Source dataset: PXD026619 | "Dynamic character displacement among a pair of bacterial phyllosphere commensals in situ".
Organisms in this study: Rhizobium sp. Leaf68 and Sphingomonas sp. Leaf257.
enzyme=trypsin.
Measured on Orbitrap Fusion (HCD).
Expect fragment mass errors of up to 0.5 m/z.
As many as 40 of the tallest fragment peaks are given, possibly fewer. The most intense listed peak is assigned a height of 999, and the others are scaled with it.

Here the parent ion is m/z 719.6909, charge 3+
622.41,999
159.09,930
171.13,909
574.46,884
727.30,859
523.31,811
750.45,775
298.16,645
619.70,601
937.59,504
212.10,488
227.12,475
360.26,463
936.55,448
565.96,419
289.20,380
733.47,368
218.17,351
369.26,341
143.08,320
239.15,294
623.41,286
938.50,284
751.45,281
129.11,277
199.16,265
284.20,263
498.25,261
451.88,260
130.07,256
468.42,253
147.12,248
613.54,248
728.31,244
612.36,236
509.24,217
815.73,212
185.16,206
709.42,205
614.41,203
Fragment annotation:
ion	m/z
y1 +K	147.12
y2 +A	218.17
y3 +A	289.20
y4 +A	360.26
y5 +Y	523.31
y6 +V	622.41
y7 +Q	750.45
y8 +W	936.55
y10(2+) +PN	574.46
y17(2+)	937.59
b2 +VA	171.13
b3 +I	284.20
y1-H2O	129.11
a2	143.08
imm. W	159.09
y6+i	623.41
y7+i	751.45
Proposed peptide: VAIPEAAENDPNWQVYAAAK (confidence 99%)
Modified residues: none
Chemical formula: C97H145N25O31
Theoretical neutral mass: 2156.0538 Da
Share of listed intensity explained: 54%
Protein: Agmatine deiminase family protein (N4G62_13685, A0ABU5LTP6)
Location: 213-232
Order not fixed by the main ion series: V1-A2, P4-D10, P11-N12